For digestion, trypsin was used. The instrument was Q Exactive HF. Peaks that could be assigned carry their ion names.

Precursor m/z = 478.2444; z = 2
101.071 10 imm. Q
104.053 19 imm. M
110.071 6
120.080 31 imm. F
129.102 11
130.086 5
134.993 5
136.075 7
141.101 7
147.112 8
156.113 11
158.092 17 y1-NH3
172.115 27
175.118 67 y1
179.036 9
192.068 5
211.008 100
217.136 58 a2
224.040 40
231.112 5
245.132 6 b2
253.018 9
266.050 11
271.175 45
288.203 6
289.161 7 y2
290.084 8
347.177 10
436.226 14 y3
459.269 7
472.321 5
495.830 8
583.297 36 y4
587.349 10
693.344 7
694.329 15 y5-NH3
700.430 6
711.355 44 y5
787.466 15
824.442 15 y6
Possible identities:
1) MLQFFNR (99%)
Elemental formula: C44H66N12O10S
Theoretical neutral mass: 954.4746 Da
Share of listed intensity explained: 46%
Precursor neutral mass: 954.474 Da
Order not shown by the fragments: none